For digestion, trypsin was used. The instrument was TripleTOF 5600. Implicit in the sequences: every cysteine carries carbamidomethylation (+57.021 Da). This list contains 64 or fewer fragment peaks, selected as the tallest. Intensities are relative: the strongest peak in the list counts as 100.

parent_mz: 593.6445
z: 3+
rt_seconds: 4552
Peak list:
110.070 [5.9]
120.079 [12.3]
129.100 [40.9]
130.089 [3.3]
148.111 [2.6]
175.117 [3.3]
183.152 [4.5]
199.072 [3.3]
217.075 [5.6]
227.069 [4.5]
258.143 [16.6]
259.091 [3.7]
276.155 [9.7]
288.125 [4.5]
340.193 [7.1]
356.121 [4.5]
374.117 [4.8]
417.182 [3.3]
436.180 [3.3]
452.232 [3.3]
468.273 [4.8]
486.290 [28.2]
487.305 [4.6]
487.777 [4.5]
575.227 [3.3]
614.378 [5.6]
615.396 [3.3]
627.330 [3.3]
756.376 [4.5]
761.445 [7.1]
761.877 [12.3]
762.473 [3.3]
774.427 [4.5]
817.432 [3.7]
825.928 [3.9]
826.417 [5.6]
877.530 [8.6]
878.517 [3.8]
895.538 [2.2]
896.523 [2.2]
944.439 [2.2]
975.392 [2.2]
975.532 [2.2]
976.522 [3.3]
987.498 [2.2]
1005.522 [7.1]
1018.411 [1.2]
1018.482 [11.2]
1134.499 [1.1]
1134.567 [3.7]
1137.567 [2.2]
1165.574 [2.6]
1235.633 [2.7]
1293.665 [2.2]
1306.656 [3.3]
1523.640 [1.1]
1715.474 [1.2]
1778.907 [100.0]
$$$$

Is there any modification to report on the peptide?
No, nothing to report.

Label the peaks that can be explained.
y2 +EK	276.155
y4 +PI	486.290
y5 +K	614.378
y6 +F	761.445
y8 +ED	1005.522
y9 +E	1134.567
y10 +T	1235.633
y11 +A	1306.656
y13^2 +TD	761.877
y14^2 +K	825.928
b2^2 +KK	129.100
b8^2	452.232
b9 +D	1018.482
y1-NH3	130.089
y2-H2O	258.143
y4-H2O	468.273
y8-H2O	987.498
b7-H2O	756.376
precursor	1778.907
int EE	259.091
int EED	374.117
imm. F	120.079

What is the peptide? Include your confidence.
KKTDATEEDFKPIEK
Match confidence: 0.99